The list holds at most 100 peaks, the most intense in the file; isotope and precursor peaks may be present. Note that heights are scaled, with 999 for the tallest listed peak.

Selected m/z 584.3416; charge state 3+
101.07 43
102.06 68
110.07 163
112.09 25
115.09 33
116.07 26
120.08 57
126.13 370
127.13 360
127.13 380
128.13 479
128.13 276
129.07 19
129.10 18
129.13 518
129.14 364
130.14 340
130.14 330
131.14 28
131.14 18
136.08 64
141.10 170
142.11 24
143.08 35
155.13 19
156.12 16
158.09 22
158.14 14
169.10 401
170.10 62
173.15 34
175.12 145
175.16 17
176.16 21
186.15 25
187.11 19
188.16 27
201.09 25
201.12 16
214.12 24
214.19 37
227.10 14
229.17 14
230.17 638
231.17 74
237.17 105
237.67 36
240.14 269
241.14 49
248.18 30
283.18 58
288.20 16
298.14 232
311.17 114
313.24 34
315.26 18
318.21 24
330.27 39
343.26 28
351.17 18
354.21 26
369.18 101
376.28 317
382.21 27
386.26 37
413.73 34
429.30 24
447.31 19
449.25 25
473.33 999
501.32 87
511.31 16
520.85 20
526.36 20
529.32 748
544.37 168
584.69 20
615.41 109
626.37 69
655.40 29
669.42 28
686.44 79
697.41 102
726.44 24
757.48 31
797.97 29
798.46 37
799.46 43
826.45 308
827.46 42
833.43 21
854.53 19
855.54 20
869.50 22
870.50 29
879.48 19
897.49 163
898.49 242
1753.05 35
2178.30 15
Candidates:
1. [TMT6plex]-AK[Succinyl]PAEAPAAAAPK[TMT6plex] | 90%
Modifications: a TMT 6/10/11-plex tag on the N-terminus, succinylation on K2 and a TMT 6/10/11-plex tag on K13 | Theoretical neutral mass: 1750.0031 Da | Precursor error: -0.1 ppm | Explained intensity: 84% | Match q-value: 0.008 | Protein: Dihydrolipoyllysine-residue succinyltransferase component of 2-oxoglutarate dehydrogenase complex, mitochondrial (DLST, P36957) | Organism: Homo sapiens | Neutral mass: 1750.003 Da | Order not shown by the fragments: A1-K2
Interpreted peaks: y_1 at 376.28, y_2 at 473.33, y_2^2 at 237.17, y_3 at 544.37, y_4 at 615.41, y_5 at 686.44, y_6 at 757.48, y_7 at 854.53, b_2 at 529.32, b_3 at 626.37, b_4 at 697.41, b_5 at 826.45, b_5^2 at 413.73, b_6 at 897.49, b_6^2 at 449.25, y_3-H2O at 526.36, y_5-NH3 at 669.42, b_2-H2O at 511.31, b_6-H2O at 879.48, a_2 at 501.32, a_5 at 798.46, a_6 at 869.50, int. AA-CO at 115.09, int. PA-CO at 141.10, int. AA at 143.08, int. PA at 169.10, int. AE at 201.09, int. AAA at 214.12, int. APA at 240.14, int. PAE at 298.14, int. APAA at 311.17, int. PAEA at 369.18, int. PAAAA at 382.21, imm E at 102.06, intact tag at 230.17, tag reporter at 126.13, tag reporter at 127.13, tag reporter at 127.13, tag reporter at 128.13, tag reporter at 128.13, tag reporter at 129.13, tag reporter at 129.14, tag reporter at 130.14, tag reporter at 130.14, tag reporter at 131.14, tag reporter at 131.14, int. PA-CO+i at 142.11, int. PA+i at 170.10, intact tag+i at 231.17, y_2^2+i at 237.67, int. APA+i at 241.14, b_5+i at 827.46, y_7+i at 855.54

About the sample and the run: This one is from Homo sapiens. Sample details: strain: iPSC line with NKX2-1 GFP and SFTPC tdTomato reporters; material: iPSC-derived alveolar epithelial type 2 cells; genotype: doxycycline-inducible KRAS G12D in AAVS1; extract: whole proteome; tmt mix: doxycycline vs vehicle. Cleavage enzyme: trypsin. MS used: Q Exactive HF-X. Peaks come from MaxQuant's processed lists, in which most multiply charged fragments are given as 1+.